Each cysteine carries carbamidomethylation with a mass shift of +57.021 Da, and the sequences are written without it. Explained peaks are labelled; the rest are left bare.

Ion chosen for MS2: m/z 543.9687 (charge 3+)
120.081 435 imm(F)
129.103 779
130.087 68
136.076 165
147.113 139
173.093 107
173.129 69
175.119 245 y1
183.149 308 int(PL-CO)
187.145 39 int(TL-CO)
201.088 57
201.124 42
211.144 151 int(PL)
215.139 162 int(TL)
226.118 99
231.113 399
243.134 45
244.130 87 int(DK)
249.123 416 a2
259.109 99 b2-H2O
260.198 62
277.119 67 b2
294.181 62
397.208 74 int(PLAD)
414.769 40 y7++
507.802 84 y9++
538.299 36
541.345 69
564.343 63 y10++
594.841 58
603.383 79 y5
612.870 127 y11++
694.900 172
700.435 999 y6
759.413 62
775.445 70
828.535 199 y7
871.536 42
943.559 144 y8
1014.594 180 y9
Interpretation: EFEPLADKPTLTLR - secure
Elemental formula: C74H120N18O23 | Share of listed intensity explained: 61% | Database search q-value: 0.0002 | Residues whose order the peaks leave open: E1-F2, T10-L13

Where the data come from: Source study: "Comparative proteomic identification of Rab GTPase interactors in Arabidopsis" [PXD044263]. The sample under study is from Arabidopsis thaliana. Recorded for this sample: strain: Col-0; material: roots; treatment: naphthyl acetic acid; dose: 5 µM; time: 3 days after treatment (17 days growth); medium: 0.3x Murashige and Skoog, 1% sucrose, liquid; extract: anti-GFP co-immunoprecipitation of crosslinked microsomes. The peptides result from digestion with trypsin. Instrument of acquisition: Q Exactive.